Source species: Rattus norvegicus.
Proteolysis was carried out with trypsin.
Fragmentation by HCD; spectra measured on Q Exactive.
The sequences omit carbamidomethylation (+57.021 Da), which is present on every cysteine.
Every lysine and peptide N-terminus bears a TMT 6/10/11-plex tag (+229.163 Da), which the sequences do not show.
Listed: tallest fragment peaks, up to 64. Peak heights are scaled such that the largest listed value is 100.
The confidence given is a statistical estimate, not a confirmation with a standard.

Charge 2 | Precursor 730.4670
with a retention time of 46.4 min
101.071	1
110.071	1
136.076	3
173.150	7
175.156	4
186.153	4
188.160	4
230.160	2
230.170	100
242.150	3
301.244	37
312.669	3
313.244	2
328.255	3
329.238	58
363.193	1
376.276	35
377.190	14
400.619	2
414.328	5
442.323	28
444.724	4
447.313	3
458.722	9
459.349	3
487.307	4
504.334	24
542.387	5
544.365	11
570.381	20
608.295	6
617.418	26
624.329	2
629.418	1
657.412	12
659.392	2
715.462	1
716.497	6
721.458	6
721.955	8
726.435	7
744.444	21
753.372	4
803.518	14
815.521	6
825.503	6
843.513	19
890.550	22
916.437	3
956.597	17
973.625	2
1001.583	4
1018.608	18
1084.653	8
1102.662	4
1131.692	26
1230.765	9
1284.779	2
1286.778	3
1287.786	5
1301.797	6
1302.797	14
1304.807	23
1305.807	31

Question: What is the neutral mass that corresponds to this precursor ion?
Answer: 1458.919 Da, i.e. (m/z − 1.00728) × 2.

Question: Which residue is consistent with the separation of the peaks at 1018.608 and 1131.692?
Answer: A difference of 113.084 is observed; it matches leucine or isoleucine (L/I), residue mass 113.084.

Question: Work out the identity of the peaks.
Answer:
* 376.276 = y(1) +K
* 504.334 = y(2) +Q
* 617.418 = y(3) +L
* 803.518 = y(5) +SV
* 890.550 = y(6) +S
* 1018.608 = y(7) +Q
* 1131.692 = y(8) +L
* 329.238 = b(1) +V
* 442.323 = b(2) +L
* 570.381 = b(3) +Q
* 657.412 = b(4) +S
* 744.444 = b(5) +S
* 843.513 = b(6) +V
* 956.597 = b(7) +L
* 1084.653 = b(8) +Q
* 487.307 = y(2)-NH3
* 1001.583 = y(7)-NH3
* 726.435 = b(5)-H2O
* 825.503 = b(6)-H2O
* 301.244 = a(1)
* 414.328 = a(2)
* 542.387 = a(3)
* 629.418 = a(4)
* 815.521 = a(6)
* 721.458 = parent-H2O 2+
* 721.955 = parent-NH3 2+
* 242.150 = int. LQ
* 101.071 = immonium Q
* 230.170 = tag ion

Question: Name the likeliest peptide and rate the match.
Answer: VLQSSVLQK (firm)